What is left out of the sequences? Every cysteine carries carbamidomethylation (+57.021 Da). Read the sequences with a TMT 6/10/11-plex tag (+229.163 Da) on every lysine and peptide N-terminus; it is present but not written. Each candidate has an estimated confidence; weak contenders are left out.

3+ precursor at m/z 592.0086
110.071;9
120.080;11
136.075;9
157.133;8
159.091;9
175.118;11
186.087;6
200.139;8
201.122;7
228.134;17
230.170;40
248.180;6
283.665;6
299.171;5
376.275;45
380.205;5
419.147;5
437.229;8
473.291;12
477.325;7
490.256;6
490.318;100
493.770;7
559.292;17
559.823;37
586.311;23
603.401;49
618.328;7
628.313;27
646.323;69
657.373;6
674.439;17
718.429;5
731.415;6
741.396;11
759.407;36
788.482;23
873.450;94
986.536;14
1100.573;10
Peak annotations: y1 = 376.275, y2 = 490.318, y3 = 603.401, y4 = 674.439, y5 = 788.482, b3 = 559.292, b4 = 646.323, b5 = 759.407, b6 = 873.450, b7 = 986.536, b8 = 1100.573, y2-NH3 = 473.291, b4-H2O = 628.313, b5-H2O = 741.396, a4 = 618.328, a5 = 731.415, int NA = 186.087, int IN-CO = 200.139, int SI = 201.122, int IN = 228.134, int LNA = 299.171, intact tag = 230.170
Leading candidate: EEASINLNAINK
Reliability: 99%
Other contenders: n/a
Modifications: only the fixed ones | Mass error: +0.1 ppm | Protein's organism: Felis catus | Neutral mass: 1773.004 Da

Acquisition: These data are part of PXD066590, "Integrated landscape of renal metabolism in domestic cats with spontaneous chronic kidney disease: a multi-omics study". Sample source (organism): Felis catus. Conditions of this sample: material: kidney cortex. Protease used: trypsin. Recorded on Orbitrap Fusion Lumos.